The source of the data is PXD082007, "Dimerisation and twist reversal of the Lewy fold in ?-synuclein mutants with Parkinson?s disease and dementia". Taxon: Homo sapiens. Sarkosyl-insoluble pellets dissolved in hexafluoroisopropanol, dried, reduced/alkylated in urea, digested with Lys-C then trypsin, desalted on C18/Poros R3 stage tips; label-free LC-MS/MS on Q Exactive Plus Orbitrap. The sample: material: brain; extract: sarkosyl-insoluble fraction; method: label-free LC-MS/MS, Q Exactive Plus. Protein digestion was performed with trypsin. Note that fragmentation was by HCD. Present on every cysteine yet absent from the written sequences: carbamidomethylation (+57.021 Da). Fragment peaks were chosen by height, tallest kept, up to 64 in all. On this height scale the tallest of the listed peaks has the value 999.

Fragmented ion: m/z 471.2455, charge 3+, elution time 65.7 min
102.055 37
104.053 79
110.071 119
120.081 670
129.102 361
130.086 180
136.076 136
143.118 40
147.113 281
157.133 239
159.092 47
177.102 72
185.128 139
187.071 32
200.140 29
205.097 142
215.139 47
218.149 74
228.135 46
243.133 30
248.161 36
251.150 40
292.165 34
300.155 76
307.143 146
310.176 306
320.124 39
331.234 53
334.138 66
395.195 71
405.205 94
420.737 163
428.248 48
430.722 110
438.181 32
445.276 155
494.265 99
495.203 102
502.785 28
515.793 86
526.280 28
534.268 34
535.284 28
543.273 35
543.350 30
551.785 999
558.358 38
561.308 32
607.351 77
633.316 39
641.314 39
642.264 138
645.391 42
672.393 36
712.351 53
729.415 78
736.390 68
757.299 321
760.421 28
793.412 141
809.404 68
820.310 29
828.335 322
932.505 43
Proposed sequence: NDLHTADSLNLAK
Estimated probability: 99%
Modified residues: none
Calculated monoisotopic mass: 1410.7103 Da
Precursor mass error: +3.1 ppm
Share of listed intensity explained: 21%
Bonds covered: 9 of 12
From protein: Beta-adducin (ADD2, P35612)
Protein positions: 116-128
Precursor neutral mass: 1410.715 Da
Cleavage: one end was not made by the enzyme
Fragment assignments:
y1 +K: 147.113
y2 +A: 218.149
y3 +L: 331.234
y4 +N: 445.276
y5 +L: 558.358
y6 +S: 645.391
y7 +D: 760.421
y9 +TA: 932.505
y10++ +H: 535.284
b12++: 633.316
y1-H2O: 129.102
y1-NH3: 130.086
y2-H2O: 200.140
y4-NH3: 428.248
y10-H2O++: 526.280
imm(H): 110.071